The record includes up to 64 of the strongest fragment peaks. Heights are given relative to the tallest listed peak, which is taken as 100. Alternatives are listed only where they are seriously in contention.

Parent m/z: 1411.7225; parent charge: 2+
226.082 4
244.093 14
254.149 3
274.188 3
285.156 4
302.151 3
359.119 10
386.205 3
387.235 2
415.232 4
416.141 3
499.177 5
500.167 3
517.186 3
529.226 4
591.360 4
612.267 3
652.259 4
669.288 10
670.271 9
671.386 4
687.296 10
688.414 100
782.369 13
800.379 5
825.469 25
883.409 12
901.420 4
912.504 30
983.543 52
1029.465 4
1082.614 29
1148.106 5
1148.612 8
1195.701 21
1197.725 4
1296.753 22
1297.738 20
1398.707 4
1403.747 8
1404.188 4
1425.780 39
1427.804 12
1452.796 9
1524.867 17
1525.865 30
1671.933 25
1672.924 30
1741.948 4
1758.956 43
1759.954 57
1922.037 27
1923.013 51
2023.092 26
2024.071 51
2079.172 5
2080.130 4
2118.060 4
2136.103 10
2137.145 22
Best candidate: AVNEDGTLTYSFVETLVASHPGFIVR
Conf.: very high, 99%
Calculated mass: 2821.4287 Da
Precursor mass error: +0.6 ppm
Cleavages seen: 18 of 25
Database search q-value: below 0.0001
Stretches of unproven order: A1-N3, E4-D5, G6-T7, G22-I24, V25-R26
Assigned peaks: 688.414 is y6+, 1759.954 is y16+ 13C, 983.543 is y9+, 1758.956 is y16+, 1425.780 is y13+, 1672.924 is y15+ 13C, 1525.865 is y14+ 13C, 912.504 is y8+, 1082.614 is y10+, 1922.037 is y17+, 2023.092 is y18+, 825.469 is y7+, 1671.933 is y15+, 1296.753 is y12+, 1195.701 is y11+, 1524.867 is y14+, 244.093 is int(NE), 782.369 is b8-H2O+, 883.409 is b9-H2O+, 359.119 is int(NED), 669.288 is b7-H2O+, 687.296 is b7+, 670.271 is b7-NH3+, 800.379 is b8+, 285.156 is b3+, 671.386 is y6-NH3+, 529.226 is b5+, 226.082 is int(NE-H2O), 1741.948 is y16-NH3+, 901.420 is b9+, 591.360 is y5+, 415.232 is int(PGFI), 274.188 is y2+, 302.151 is int(PGF), 416.141 is int(NEDG)

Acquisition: Proteins were cut into peptides with trypsin. Spectra were acquired on Q Exactive.